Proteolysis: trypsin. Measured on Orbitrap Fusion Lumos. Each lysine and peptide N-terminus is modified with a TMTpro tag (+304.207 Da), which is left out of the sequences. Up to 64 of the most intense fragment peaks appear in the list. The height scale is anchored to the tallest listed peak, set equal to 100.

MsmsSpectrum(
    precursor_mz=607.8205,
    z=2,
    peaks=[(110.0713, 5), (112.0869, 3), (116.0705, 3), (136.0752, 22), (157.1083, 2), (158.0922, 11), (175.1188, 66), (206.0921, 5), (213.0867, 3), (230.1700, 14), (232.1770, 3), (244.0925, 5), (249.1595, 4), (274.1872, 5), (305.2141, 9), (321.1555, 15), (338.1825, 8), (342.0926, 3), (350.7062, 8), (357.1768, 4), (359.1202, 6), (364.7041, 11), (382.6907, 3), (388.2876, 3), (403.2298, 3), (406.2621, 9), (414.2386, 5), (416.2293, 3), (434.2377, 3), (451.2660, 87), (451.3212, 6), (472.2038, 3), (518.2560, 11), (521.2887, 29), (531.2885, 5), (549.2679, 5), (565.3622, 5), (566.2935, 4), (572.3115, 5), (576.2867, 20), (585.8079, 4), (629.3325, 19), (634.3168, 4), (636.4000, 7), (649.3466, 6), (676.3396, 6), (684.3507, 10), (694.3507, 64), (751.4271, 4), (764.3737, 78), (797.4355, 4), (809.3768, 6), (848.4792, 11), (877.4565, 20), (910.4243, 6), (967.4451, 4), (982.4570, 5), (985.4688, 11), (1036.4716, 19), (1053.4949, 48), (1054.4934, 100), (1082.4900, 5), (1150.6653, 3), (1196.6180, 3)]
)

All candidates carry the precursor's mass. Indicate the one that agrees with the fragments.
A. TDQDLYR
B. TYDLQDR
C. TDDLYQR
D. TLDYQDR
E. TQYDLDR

A
Matches (b and y ions) = 11 for A, 6 for B, 5 for C, 4 for D and 5 for E.

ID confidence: 0.99
Fragment annotation:
451.2660 y3
764.3737 b4
175.1188 y1
694.3507 y5
521.2887 b2
136.0752 imm(Y)
877.4565 b5
321.1555 y2-NH3
158.0922 y1-NH3
406.2621 b1
305.2141 tag ion
338.1825 y2
809.3768 y6
359.1202 internal-DQD
649.3466 b3
676.3396 y5-H2O
244.0925 internal-DQ
549.2679 y4-NH3
566.2935 y4
357.1768 internal-QDL
112.0869 imm(R-NH3)
472.2038 internal-DQDL
434.2377 y3-NH3
157.1083 y1-H2O